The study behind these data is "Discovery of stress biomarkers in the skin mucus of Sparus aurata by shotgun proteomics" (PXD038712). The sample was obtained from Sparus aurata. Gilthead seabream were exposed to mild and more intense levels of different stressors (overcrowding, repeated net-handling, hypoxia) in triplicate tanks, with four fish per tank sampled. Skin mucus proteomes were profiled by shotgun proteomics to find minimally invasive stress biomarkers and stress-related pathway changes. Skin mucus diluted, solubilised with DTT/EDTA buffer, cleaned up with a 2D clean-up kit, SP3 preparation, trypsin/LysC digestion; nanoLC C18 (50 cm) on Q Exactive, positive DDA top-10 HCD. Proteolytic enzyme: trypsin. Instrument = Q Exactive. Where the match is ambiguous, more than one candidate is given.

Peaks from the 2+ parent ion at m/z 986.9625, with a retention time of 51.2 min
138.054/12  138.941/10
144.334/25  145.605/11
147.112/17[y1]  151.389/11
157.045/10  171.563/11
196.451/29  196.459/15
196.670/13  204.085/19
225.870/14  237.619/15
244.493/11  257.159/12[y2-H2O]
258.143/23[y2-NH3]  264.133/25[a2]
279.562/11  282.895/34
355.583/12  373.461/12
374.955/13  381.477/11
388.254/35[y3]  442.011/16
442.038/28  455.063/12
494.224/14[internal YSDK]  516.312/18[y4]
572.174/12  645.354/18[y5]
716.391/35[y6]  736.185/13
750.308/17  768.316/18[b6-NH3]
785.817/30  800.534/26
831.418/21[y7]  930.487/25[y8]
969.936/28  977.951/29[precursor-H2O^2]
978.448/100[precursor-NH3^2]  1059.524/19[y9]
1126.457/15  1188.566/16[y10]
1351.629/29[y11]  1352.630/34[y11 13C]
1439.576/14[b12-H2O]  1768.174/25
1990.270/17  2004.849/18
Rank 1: QYSDKYEEVDAEQLQK, 0.99
Elemental formula: C85H129N21O33 | Calculated mass: 1971.9062 Da | Share of listed intensity explained: 48% | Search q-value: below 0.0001 | Observed mass: 1971.910 Da | Residues whose order the peaks leave open: Q1-K5, L14-Q15